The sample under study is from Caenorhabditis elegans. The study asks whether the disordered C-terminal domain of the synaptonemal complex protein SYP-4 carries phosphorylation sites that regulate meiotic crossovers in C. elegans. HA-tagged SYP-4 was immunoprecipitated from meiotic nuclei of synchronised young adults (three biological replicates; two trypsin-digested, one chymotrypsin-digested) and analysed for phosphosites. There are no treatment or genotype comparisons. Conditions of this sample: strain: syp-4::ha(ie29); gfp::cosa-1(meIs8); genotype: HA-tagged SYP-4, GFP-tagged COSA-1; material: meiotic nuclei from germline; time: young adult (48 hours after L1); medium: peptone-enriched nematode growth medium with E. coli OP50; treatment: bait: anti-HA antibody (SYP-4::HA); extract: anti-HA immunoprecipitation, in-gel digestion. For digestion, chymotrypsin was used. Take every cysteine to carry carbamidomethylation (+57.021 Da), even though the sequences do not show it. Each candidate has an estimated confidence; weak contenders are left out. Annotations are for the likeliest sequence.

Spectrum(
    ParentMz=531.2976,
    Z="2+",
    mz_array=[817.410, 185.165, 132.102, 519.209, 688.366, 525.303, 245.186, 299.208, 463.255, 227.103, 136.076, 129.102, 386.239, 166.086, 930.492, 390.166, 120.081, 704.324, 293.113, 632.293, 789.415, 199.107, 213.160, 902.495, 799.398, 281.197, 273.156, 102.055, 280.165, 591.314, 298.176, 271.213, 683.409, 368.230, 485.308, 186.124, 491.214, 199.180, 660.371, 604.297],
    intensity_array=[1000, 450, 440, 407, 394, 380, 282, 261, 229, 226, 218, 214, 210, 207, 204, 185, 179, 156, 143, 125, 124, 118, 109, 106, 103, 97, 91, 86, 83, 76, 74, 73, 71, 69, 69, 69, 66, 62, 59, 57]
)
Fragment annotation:
y1 +L 132.10
y2 +L 245.19
b2 +KG 186.12
b3 +I 299.21
b5 +PE 525.30
b6 +Y 688.37
b7 +E 817.41
b8 +L 930.49
b3-18 281.20
b7-18 799.40
a3 271.21
a6 660.37
a7 789.42
a8 902.50
int. PE-28 199.11
int. PE 227.10
int. EY 293.11
int. PEY 390.17
int. PEYE 519.21
int. PEYEL 632.29
imm E 102.06
imm Y 136.08
Plausible peptides:
1) KGIPEYELL	99%
Modified residues: none; Chemical formula: C50H80N10O15; Calculated monoisotopic mass: 1060.5805 Da; Mass error: +0.2 ppm; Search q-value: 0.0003; Precursor neutral mass: 1060.581 Da; Order not fixed by the main ion series: K1-G2, P4-E5